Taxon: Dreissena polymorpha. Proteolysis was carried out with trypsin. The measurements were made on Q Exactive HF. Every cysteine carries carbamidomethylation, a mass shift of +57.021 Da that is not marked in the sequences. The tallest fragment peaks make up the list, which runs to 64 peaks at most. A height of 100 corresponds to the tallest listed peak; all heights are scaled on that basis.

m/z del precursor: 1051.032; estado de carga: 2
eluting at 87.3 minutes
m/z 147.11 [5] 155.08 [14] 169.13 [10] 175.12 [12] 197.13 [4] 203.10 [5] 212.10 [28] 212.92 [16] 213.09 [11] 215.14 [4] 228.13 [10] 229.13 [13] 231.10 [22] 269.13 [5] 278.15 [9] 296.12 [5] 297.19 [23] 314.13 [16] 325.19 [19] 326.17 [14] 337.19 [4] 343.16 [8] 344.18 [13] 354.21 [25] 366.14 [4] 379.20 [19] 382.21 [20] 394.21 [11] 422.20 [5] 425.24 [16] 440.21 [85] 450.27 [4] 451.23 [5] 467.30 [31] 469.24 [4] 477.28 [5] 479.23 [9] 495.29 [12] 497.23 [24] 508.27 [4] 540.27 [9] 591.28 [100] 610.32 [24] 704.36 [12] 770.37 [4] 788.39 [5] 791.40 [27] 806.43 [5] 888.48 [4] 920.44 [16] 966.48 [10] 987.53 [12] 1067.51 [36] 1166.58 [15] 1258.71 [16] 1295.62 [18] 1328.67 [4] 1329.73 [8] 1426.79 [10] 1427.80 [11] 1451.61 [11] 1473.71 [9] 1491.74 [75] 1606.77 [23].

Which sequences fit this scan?
LGPGGLDPVEVFESLPDTMK (confidence 99%)

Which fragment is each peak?
- y1, 147.11
- GP internal, 155.08
- PV-28 internal, 169.13
- PV internal, 197.13
- GPG internal, 212.10
- DP internal, 213.09
- GGL internal, 228.13
- GPGG internal, 269.13
- y2, 278.15
- PDT-18 internal, 296.12
- a4, 297.19
- PDT internal, 314.13
- b4, 325.19
- LDP internal, 326.17
- GGLD internal, 343.16
- a5, 354.21
- y3, 379.20
- b5, 382.21
- LDPV internal, 425.24
- PGGLD internal, 440.21
- a6, 467.30
- b6-18, 477.28
- b6, 495.29
- y5, 591.28
- b7, 610.32
- y6, 704.36
- y7, 791.40
- b9, 806.43
- y8, 920.44
- y9, 1067.51
- y10, 1166.58
- y11, 1295.62
- y13-18, 1473.71
- y13, 1491.74
- y14, 1606.77

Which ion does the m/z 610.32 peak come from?
m/z 610.32 represents b7, namely the first 7 residues (LGPGGLD), charge 1+.